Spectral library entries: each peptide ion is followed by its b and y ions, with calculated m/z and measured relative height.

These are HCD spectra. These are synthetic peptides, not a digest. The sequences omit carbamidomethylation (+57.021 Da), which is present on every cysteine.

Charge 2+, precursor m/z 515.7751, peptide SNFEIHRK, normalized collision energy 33
147.113 | 6.0 = y1
202.082 | 100.0 = b2
277.182 | 6.0 = y4++
303.214 | 23.0 = y2
341.703 | 5.0 = y5++
349.151 | 23.0 = b3
415.238 | 61.0 = y6++
440.273 | 61.0 = y3
442.722 | 5.0 = b7++
472.259 | 19.0 = y7++
478.193 | 14.0 = b4
553.357 | 75.0 = y4
682.399 | 79.0 = y5
728.336 | 3.0 = b6
829.468 | 69.0 = y6
884.437 | 4.0 = b7
943.511 | 2.0 = y7

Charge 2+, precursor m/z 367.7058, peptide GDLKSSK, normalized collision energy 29
147.113 | 31.0 = y1
173.056 | 25.0 = b2
225.140 | 3.0 = y4++
234.145 | 22.0 = y2
281.682 | 93.0 = y5++
286.140 | 6.0 = b3
321.177 | 100.0 = y3
339.195 | 32.0 = y6++
414.235 | 5.0 = b4
449.272 | 80.0 = y4
501.267 | 6.0 = b5
562.356 | 43.0 = y5
588.299 | 5.0 = b6
677.383 | 4.0 = y6

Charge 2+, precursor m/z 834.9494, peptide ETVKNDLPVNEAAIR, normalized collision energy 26
175.119 | 10.0 = y1
670.370 | 30.0 = y12++
687.331 | 20.0 = b6
719.904 | 20.0 = y13++
800.415 | 30.0 = b7
869.484 | 100.0 = y8
982.568 | 30.0 = y9
1097.595 | 30.0 = y10
1211.638 | 50.0 = y11

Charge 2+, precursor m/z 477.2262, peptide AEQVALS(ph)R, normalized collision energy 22
175.119 | 5.0 = y1
201.087 | 83.0 = b2
263.623 | 5.0 = y4++
329.146 | 100.0 = b3
342.117 | 20.0 = y2
377.186 | 53.0 = y6++
441.708 | 8.0 = y7++
455.201 | 16.0 = y3
499.251 | 15.0 = b5
526.238 | 82.0 = y4
612.335 | 5.0 = b6
625.307 | 75.0 = y5
753.365 | 18.0 = y6

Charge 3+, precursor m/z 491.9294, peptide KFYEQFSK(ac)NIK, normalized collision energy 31
147.113 | 12.0 = y1
260.197 | 8.0 = y2
272.676 | 1.0 = y4++
276.171 | 6.0 = b2
284.642 | 1.0 = b4++
316.192 | 7.0 = y5++
374.240 | 20.0 = y3
389.727 | 8.0 = y6++
439.234 | 17.0 = b3
544.345 | 40.0 = y4
568.277 | 21.0 = b4
631.377 | 100.0 = y5
696.335 | 22.0 = b5
778.446 | 36.0 = y6
843.404 | 5.0 = b6
930.436 | 2.0 = b7

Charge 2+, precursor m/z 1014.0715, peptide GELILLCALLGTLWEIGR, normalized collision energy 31
175.119 | 9.0 = y1
187.071 | 14.0 = b2
232.140 | 25.0 = y2
300.155 | 70.0 = b3
345.224 | 17.0 = y3
413.239 | 45.0 = b4
474.267 | 15.0 = y4
526.324 | 26.0 = b5
639.408 | 10.0 = b6
660.346 | 21.0 = y5
773.430 | 10.0 = y6
870.475 | 18.0 = b8
874.478 | 19.0 = y7
931.500 | 100.0 = y8
983.559 | 11.0 = b9
1044.584 | 44.0 = y9
1157.668 | 30.0 = y10
1228.705 | 29.0 = y11
1388.735 | 56.0 = y12
1501.820 | 29.0 = y13
1614.904 | 14.0 = y14

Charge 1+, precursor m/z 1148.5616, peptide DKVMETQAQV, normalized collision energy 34
244.129 | 56.0 = b2
246.145 | 19.0 = y2
317.182 | 16.0 = y3
343.198 | 87.0 = b3
474.238 | 53.0 = b4
603.281 | 100.0 = b5
704.328 | 59.0 = b6
832.387 | 55.0 = b7
903.424 | 80.0 = b8
1031.483 | 64.0 = b9
1033.535 | 32.0 = y9